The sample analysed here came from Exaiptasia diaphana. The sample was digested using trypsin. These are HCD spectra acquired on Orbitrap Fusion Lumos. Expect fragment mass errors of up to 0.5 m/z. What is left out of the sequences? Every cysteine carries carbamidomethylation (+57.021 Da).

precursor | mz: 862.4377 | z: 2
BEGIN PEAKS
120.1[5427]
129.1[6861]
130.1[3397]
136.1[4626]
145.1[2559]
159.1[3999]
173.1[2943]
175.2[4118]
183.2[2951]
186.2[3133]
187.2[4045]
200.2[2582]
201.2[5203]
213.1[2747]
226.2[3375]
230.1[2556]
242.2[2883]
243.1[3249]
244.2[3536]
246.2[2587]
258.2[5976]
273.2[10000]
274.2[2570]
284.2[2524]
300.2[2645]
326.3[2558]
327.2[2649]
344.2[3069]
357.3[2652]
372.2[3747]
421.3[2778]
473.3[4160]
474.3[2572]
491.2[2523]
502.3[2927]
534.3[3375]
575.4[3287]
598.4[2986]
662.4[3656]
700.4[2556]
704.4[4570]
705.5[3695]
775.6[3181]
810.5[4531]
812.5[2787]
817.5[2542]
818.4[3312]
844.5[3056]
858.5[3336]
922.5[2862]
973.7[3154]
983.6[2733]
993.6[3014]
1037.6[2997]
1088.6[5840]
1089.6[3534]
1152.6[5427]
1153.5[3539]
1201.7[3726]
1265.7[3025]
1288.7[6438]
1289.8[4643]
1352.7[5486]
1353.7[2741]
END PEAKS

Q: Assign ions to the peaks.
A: 175.2 [y(1)+ +R]; 274.2 [y(2)+ +V]; 421.3 [y(3)+ +M[Oxidation]]; 534.3 [y(4)+ +I]; 662.4 [y(5)+ +Q]; 775.6 [y(6)+ +I]; 922.5 [y(7)+ +F]; 1037.6 [y(8)+ +D]; 1152.6 [y(9)+ +D]; 1265.7 [y(10)+ +L]; 1352.7 [y(11)+ +S]; 145.1 [b(2)+ +SG]; 273.2 [b(3)+ +Q]; 372.2 [b(4)+ +V]; 344.2 [a(4)+]; 120.1 [F immonium]; 1153.5 [y(9)+ isotope]; 1353.7 [y(11)+ isotope]

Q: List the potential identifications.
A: SGQVSLDDFIQIM[Oxidation]VR
Assignment confidence: very strong, 99%

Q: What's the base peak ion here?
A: At m/z 273.2 the ion is b(3)+, which denotes the first 3 residues (SGQ), charge 1+.

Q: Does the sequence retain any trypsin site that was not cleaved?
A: Missed cleavages: none.

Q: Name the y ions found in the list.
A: y1, y2, y3, y4, y5, y6, y7, y8, y9, y10 and y11.

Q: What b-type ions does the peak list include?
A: b2, b3 and b4.